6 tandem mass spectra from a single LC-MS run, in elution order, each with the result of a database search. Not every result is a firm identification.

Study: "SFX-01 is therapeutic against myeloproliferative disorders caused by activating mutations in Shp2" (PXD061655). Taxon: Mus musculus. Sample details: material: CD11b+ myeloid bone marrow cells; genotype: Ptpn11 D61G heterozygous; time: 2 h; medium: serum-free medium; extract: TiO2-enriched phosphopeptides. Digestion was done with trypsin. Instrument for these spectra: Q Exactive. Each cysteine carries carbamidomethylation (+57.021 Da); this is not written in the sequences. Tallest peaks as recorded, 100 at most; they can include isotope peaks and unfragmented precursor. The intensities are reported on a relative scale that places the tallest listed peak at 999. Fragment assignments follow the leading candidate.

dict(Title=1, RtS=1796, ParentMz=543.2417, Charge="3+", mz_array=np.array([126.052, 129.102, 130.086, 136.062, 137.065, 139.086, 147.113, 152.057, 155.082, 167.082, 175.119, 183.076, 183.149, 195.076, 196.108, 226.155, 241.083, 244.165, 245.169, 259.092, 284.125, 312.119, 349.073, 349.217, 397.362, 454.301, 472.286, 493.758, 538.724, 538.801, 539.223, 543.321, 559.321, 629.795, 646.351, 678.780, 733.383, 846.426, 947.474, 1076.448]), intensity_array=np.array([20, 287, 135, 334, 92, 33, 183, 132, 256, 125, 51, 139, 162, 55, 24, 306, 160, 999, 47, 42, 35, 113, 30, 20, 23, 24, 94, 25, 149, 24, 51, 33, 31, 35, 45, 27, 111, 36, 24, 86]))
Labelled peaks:
y1	147.113
y2	244.165
y4	454.301
b2	183.076
b3	312.119
y1-H2O	129.102
y1-NH3	130.086
y2-H2O	226.155
b10-H3PO4	1076.448
b10-H3PO4^2	538.724
a2	155.082
a3	284.125
internal EE-H2O	241.083
internal EE	259.092
y2 iso1	245.169
b10-H3PO4^2 iso1	539.223
Peptide call: (pyro)-QAEEESHRGS(ph)PIPK
Conf.: 80%
Also possible: (pyro)-QAEEES(ph)HRGSPIPK (confidence 10%)
Same sequence; the site is what is uncertain.
Taxon: Mus musculus

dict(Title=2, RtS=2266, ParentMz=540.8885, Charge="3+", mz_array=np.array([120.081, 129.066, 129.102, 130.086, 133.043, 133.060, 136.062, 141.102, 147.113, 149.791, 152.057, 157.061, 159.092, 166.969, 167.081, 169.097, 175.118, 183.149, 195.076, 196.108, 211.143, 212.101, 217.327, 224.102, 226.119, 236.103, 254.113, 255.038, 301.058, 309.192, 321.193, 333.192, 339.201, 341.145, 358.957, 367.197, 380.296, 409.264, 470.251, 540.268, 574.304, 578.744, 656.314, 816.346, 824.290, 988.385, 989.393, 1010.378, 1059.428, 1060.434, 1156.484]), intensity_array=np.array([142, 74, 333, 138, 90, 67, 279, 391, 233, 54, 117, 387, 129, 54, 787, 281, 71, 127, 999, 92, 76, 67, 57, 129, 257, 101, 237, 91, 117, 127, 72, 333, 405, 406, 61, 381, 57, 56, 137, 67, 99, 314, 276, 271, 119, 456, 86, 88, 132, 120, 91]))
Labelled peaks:
y1	147.113
y2	333.192
y3	470.251
y5	656.314
y6	816.346
y8	988.385
y9	1059.428
y10	1156.484
y10^2	578.744
b2	255.038
y1-H2O	129.102
y1-NH3	130.086
b2-H3PO4	157.061
b3-H3PO4	254.113
b4-H3PO4	367.197
internal PAG	226.119
internal IPAG	339.201
internal PAGD	341.145
imm. C(cam)	133.043
imm. W	159.092
y8 iso1	989.393
y9 iso1	1060.434
Peptide call: SS(ph)PIPAGDCGEHWK
Conf.: 80%
Also possible: S(ph)SPIPAGDCGEHWK (confidence 20%)
Same sequence; the site is what is uncertain.
Taxon: Mus musculus

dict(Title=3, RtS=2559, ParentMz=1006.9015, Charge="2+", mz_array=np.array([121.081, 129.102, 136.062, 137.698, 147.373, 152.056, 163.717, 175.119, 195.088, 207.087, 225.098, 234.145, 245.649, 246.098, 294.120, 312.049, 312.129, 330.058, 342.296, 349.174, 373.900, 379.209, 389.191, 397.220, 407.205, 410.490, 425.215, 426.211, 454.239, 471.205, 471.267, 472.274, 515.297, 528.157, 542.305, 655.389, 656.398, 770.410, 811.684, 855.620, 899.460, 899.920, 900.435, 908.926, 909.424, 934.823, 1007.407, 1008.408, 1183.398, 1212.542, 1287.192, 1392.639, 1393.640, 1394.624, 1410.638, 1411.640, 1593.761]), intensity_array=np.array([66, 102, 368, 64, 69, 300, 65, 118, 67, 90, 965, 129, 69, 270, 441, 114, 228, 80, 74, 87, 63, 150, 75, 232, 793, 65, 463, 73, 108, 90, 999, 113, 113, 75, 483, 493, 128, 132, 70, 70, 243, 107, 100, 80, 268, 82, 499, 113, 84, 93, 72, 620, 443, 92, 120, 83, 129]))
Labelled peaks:
y1	175.119
y4	471.267
y5	542.305
y6	655.389
y7	770.410
y8	899.460
b2	225.098
b3	312.129
b4	425.215
y4-NH3	454.239
y11-H3PO4	1212.542
b2-H2O	207.087
b3-H2O	294.120
b4-H2O	407.205
a4	397.220
y4 iso1	472.274
y6 iso1	656.398
Peptide call: HSSLPT(ph)ES(ph)DEDIAPAQR
Conf.: 98%
Error: -2.0 ppm; Intensity explained: 52%; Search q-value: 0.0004; Taxon: Mus musculus

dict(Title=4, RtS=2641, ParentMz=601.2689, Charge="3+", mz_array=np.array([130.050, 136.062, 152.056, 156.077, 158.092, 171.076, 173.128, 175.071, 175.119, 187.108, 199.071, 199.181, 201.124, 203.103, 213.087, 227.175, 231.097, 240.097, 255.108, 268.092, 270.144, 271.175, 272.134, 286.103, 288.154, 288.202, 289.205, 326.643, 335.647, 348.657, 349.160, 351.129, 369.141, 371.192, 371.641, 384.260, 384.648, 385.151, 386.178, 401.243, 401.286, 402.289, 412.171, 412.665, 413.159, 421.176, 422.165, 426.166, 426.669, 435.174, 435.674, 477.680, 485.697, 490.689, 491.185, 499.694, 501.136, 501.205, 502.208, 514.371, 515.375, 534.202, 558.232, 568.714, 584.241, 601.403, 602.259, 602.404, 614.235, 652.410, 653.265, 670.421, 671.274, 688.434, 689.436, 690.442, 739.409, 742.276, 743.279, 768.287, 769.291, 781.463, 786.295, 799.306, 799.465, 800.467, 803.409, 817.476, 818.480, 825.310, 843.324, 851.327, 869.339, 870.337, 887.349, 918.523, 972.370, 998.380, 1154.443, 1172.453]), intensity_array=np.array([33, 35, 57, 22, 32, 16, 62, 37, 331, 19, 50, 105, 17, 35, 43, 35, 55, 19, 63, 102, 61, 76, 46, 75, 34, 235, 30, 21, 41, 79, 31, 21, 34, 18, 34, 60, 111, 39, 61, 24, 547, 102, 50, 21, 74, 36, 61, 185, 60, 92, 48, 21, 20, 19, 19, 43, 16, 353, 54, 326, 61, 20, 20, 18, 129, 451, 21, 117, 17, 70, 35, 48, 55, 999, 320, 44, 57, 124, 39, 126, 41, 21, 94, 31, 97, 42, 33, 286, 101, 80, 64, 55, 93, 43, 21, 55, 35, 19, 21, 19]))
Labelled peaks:
y1	175.119
y2	288.202
y3	401.286
y4	514.371
y6	688.434
y7	817.476
y8	918.523
b2	272.134
b4	386.178
b5	501.205
y1-NH3	158.092
y2-NH3	271.175
y3-NH3	384.260
y6-H2O	670.421
y7-H2O	799.465
b2-NH3	255.108
b3-H2O^2	156.077
b6-H2O	584.241
b7-H3PO4	671.274
b8-H3PO4	786.295
b9-H3PO4	887.349
internal SI-CO	173.128
internal SS	175.071
internal II-CO	199.181
internal SI	201.124
internal TE-CO	203.103
internal TE-H2O	213.087
internal II	227.175
internal TE	231.097
internal SSI-H2O	270.144
internal SSI	288.154
y2 iso1	289.205
y3 iso1	402.289
b5 iso1	502.208
y4 iso1	515.375
y6 iso1	689.436
y6 iso2	690.442
y7-H2O iso1	800.467
y7 iso1	818.480
Peptide call: DRGGDTS(ph)DTESSIIIR
Conf.: 70%
Also possible: DRGGDT(ph)SDTESSIIIR (confidence 30%)
Same sequence; the site is what is uncertain.
Taxon: Mus musculus

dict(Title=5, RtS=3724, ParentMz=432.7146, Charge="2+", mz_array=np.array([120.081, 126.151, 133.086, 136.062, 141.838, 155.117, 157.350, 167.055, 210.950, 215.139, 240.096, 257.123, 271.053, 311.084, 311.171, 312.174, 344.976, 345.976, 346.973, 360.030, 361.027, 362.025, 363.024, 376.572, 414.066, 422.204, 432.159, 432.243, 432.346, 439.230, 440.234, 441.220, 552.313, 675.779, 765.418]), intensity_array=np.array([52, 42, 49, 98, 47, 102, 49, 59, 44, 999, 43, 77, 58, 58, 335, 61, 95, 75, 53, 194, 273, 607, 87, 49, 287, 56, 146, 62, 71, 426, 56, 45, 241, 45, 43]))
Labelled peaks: no assignments
Peptide call: none found

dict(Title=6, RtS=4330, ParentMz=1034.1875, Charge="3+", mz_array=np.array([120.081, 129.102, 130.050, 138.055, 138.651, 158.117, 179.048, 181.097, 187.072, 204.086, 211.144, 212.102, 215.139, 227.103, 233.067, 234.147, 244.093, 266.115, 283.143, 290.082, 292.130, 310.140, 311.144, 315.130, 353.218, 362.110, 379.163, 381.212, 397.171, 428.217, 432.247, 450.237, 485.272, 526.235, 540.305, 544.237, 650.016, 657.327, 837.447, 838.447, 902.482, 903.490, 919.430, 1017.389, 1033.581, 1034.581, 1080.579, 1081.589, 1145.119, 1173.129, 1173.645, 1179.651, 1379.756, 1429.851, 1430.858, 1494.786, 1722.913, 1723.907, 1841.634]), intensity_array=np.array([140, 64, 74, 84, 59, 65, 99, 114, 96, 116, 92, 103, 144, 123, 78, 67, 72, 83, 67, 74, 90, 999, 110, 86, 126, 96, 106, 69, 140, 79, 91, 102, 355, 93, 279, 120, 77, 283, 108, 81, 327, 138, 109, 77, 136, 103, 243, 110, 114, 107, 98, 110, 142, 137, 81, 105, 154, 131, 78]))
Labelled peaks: no assignments
Peptide call: unknown